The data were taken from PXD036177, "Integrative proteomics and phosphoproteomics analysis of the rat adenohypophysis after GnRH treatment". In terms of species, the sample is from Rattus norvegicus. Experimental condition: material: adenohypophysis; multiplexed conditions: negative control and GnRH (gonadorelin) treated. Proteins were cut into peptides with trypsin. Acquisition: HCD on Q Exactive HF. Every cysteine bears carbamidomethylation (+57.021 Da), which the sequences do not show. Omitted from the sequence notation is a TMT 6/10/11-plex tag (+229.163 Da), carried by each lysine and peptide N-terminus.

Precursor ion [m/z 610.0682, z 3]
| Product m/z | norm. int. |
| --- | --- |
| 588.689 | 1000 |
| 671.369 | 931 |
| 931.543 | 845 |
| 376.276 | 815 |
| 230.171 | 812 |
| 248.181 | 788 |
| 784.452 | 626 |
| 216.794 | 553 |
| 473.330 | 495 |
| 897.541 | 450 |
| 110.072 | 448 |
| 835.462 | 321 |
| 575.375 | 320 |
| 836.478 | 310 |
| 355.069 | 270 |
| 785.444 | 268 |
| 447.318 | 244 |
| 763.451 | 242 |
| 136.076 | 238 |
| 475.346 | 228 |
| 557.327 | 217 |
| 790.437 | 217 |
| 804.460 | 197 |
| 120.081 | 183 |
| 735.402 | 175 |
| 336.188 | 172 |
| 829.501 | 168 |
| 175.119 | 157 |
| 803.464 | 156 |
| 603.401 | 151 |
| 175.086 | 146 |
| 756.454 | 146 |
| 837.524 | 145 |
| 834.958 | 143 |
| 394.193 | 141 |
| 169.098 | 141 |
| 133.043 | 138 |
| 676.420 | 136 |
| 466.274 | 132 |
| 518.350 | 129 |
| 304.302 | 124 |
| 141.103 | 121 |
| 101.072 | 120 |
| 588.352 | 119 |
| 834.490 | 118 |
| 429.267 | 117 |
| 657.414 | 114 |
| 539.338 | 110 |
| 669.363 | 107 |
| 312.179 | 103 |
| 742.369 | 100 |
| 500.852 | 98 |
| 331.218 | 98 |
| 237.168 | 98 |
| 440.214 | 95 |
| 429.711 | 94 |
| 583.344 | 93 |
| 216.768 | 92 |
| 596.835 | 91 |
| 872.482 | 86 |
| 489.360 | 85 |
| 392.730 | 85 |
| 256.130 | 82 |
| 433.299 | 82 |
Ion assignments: y(1) (376.276) | y(2) (447.318) | y(4) (603.401) | y(6) (829.501) | b(1) (331.218) | tag ion (230.171)
Possible peptides:
- TIVVKPEGVAK (confidence 90%)
Calculated monoisotopic mass: 1827.1802 Da
Explained intensity: 14%
Backbone bonds with an ion: 5 of 10
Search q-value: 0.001
From protein: CD109 antigen (Cd109, D4A447)
Species: Rattus norvegicus
Precursor neutral mass: 1827.183 Da
Order not fixed by the main ion series: I2-K5, P6-E7, G8-V9
Further peaks fit a co-eluting peptide: GAAQNIIPASTGAAK, 3+, precursor 610.03. Ions: b(3) (429.267) | y(3) (518.350) | b(4) (557.327) | y(4) (575.375) | b(5) (671.369) | y(5) (676.420) | y(6) (763.451) | b(6) (784.452) | y(7) (834.490) | b(7) (897.541) | y(8) (931.543)